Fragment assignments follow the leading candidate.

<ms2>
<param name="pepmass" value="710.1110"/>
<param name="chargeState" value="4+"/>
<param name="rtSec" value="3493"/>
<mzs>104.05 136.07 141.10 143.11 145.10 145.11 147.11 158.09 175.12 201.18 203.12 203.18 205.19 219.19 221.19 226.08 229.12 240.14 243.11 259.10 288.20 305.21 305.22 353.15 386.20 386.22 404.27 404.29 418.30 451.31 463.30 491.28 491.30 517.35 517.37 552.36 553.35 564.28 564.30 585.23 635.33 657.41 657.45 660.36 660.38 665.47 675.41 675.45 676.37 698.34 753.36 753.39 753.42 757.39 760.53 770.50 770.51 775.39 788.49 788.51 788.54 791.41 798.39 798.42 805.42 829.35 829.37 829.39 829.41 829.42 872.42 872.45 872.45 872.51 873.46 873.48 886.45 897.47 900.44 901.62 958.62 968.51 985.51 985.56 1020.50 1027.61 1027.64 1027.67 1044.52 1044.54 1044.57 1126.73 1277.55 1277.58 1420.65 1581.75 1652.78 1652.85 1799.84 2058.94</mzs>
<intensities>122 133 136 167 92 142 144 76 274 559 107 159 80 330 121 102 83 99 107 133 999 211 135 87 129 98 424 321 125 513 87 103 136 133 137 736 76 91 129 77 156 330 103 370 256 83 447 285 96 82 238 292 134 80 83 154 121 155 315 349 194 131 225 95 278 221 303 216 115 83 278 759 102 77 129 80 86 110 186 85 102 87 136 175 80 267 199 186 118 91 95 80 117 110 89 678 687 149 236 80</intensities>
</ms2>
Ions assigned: 451.31 [y1] | 552.36 [y2] | 491.30 [b1] | 753.39 [b3] | 1581.75 [b10] | 1652.78 [b11] | 1799.84 [b12] | 900.44 [b12(2+)] | 2058.94 [b14] | 985.51 [y14-H2O(2+)] | 463.30 [a1] | 104.05 [imm(M)]
Sequence: [iTRAQ8plex]-WFDPLRESMDAFMQNITK[iTRAQ8plex]
Match probability: 0.90
Could also be: none found
Modified residues: an iTRAQ 8-plex tag on the N-terminus and an iTRAQ 8-plex tag on K18
Elemental formula: C114[13C]14H197N31[15N]2O35S2
Monoisotopic mass: 2836.4502 Da
Precursor error: -12.4 ppm
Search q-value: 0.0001
Measured neutral mass: 2836.415 Da
Probably mixed in: [iTRAQ8plex]-VIGTLLGSVLPDGTVDIR, charge 3, m/z 710.41; its peaks: 660.36 [y6] | 775.39 [y7] | 788.51 [b5] | 958.62 [b7]

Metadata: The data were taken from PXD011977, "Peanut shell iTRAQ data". The sample was sourced from Arachis hypogaea. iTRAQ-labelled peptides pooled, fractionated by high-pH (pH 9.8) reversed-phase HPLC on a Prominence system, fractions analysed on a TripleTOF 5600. Experimental condition: run type: fraction series; material: shell; extract: high-pH reversed-phase peptide fraction; itraq channels: mixed treatment conditions. The digest was prepared with trypsin. Acquisition was done on TripleTOF 5600.